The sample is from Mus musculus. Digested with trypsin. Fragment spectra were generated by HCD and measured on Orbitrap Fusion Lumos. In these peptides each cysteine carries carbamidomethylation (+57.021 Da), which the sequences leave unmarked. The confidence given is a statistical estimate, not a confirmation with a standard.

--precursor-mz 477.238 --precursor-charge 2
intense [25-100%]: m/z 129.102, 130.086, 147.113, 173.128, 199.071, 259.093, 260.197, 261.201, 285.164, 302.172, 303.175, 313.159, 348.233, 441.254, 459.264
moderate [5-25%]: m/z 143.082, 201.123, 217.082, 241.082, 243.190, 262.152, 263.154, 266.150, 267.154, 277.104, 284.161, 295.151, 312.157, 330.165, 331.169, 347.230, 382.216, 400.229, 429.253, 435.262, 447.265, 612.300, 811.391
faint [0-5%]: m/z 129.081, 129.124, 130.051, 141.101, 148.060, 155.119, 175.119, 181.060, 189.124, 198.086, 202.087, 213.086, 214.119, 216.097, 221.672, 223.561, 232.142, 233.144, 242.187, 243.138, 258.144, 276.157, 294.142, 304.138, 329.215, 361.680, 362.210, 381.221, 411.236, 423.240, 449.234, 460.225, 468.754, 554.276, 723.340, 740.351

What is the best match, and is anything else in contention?
AAAQYSSQK (very high, 99%)

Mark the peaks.
129.102: y_1-18 | 130.086: y_1-17 | 143.082: b_2 | 147.113: y_1 | 214.119: b_3 | 258.144: y_2-17 | 361.680: y_6-18^2 | 362.210: y_3 | 449.234: y_4 | 612.300: y_5 | 723.340: y_6-17 | 740.351: y_6 | 811.391: y_7